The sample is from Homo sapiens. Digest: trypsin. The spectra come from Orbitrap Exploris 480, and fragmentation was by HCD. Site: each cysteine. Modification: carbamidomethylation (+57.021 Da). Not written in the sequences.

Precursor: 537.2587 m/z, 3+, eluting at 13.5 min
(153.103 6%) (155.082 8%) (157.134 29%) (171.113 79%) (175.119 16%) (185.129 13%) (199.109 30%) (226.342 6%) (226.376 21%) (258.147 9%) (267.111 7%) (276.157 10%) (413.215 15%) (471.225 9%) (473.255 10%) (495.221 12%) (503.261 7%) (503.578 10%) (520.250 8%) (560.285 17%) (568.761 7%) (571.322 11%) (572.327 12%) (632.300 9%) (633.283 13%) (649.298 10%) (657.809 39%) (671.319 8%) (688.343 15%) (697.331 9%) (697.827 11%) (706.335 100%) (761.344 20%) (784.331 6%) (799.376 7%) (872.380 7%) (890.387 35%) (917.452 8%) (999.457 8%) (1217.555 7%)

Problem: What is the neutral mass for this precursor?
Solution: 1608.754 Da, from (m/z − 1.00728) × 3.

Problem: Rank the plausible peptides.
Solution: TPPPGQDTQQFHEK
P(correct): 0.99

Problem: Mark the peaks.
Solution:
y2 +EK: 276.157
y3 +H: 413.215
y4 +F: 560.285
y5 +Q: 688.343
y7 +TQ: 917.452
y10 +GQD: 1217.555
y11 2+ +P: 657.809
y12 2+ +P: 706.335
y12 3+: 471.225
y13 3+ +P: 503.578
b2 +TP: 199.109
y2-H2O: 258.147
y5-NH3: 671.319
y6-NH3: 799.376
y11-NH3 2+: 649.298
y12-H2O 2+: 697.331
y12-NH3 2+: 697.827
a2: 171.113
int(PG): 155.082
int(HE): 267.111
int(PPGQD): 495.221
Further peaks fit a co-eluting peptide: ALEEEQEAR (2+, m/z 537.76): y1 175.119, b2 185.129, y4 503.261, y5 632.300, y6 761.344, y7 890.387